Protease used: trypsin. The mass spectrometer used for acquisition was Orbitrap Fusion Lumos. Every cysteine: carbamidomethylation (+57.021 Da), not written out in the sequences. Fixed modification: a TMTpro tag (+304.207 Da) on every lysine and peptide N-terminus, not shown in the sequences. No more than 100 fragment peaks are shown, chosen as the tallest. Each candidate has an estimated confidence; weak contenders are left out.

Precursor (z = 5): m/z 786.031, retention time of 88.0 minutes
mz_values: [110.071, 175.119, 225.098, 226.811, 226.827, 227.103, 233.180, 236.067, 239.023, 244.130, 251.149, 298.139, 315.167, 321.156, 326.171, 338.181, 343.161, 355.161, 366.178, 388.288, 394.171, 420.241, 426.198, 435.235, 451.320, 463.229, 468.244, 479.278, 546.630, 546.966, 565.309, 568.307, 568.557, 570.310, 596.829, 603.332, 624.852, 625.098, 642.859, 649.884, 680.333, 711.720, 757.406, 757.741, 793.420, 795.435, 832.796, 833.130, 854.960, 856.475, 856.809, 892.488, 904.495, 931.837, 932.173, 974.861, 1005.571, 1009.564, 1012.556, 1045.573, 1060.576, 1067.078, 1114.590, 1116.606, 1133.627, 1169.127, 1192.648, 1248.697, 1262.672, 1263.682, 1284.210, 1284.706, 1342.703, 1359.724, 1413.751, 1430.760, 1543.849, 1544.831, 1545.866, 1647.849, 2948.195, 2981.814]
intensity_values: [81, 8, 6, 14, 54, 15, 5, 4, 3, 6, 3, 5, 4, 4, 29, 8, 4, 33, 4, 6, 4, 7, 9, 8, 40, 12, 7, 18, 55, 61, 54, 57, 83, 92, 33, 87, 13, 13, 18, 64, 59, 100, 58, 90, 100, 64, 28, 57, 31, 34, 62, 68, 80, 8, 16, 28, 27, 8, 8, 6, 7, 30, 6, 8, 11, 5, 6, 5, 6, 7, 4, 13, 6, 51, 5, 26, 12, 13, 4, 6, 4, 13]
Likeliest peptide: DADKLFHSDAVPIDHLIAPEQLVIDNIYR - near certain, 99%
Monoisotopic mass: 3925.1235 Da | Backbone bonds with an ion: 21 of 28 | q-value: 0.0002 | Neutral mass: 3925.119 Da | Stretches of unproven order: A2-F6, S8-D9, P12-I13, N26-I27
Assigned peaks: y1 +R (175.12); y2 +Y (338.18); y4 +NI (565.31); y5 +D (680.33); y6 +I (793.42); y7 +V (892.49); y8 +L (1005.57); y9 +Q (1133.63); y10 +E (1262.67); y11 +P (1359.72); y12 +A (1430.76); y13 +I (1543.85); b1 +D (420.24); b6++ (649.88); b7+++ +H (479.28); b9+++ +SD (546.63); b10++ +A (854.96); b10+++ (570.31); b11++ +V (904.50); b11+++ (603.33); b13++ +PI (1009.56); b14++ +D (1067.08); b14+++ (711.72); b15+++ +H (757.41); b17++ +LI (1248.70); b17+++ (832.80); b18++ +A (1284.21); b18+++ (856.48); b20+++ +PE (931.84); y2-NH3 (321.16); y9-NH3 (1116.61); y11-NH3 (1342.70); int(HS) (225.10); int(PE) (227.10); int(HL) (251.15); int(APE) (298.14); int(PID) (326.17); int(IDN) (343.16); int(PEQ) (355.16); int(IDH) (366.18); int(APEQ) (426.20); int(PIDH) (463.23); int(PEQL) (468.24); immonium H (110.07); b9+++ isotope (546.97); b15+++ isotope (757.74); b17+++ isotope (833.13); b18+++ isotope (856.81); b20+++ isotope (932.17); y10 isotope (1263.68)